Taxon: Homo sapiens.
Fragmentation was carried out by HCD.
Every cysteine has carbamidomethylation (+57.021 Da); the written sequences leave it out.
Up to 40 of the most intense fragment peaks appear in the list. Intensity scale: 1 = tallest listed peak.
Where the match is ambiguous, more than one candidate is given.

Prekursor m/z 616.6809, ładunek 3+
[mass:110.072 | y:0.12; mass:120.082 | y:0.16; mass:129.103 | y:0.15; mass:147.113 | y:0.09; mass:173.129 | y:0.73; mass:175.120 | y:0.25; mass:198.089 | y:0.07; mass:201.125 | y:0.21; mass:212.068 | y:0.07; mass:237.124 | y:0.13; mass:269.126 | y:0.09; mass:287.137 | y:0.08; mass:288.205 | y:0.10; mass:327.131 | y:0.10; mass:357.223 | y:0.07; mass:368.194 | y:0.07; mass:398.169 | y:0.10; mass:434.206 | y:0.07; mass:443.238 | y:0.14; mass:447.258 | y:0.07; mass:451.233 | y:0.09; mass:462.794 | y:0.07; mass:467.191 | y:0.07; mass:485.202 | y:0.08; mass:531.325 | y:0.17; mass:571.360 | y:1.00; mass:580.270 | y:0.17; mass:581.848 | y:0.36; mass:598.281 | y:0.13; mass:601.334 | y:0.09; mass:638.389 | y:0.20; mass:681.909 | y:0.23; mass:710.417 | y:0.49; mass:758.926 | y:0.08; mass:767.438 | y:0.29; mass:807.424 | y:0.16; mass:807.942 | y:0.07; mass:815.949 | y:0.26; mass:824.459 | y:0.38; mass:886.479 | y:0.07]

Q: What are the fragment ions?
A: [(175.120, "y1"), (443.238, "y4"), (462.794, "y8++"), (531.325, "y9++"), (581.848, "y10++"), (638.389, "y11++"), (681.909, "y12++"), (710.417, "y13++"), (767.438, "y14++"), (824.459, "y15++"), (201.125, "b2"), (758.926, "y14-NH3++"), (815.949, "y15-NH3++"), (173.129, "a2"), (269.126, "internal PNG"), (110.072, "immonium H")]

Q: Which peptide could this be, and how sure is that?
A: SLNNGSITHLVIRPNGR (0.99)

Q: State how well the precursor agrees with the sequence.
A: That is an error of +4.5 ppm, since the calculated m/z is 616.6781.

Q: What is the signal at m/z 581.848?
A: The ion observed at m/z 581.848 is y10++. It represents the last 10 residues (THLVIRPNGR), charge 2+.

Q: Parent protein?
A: Serine/threonine-protein phosphatase PGAM5, mitochondrial (PGAM5, Q96HS1), residues 253 to 269.

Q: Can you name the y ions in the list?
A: y1, y4, y8, y9, y10, y11, y12, y13, y14 and y15.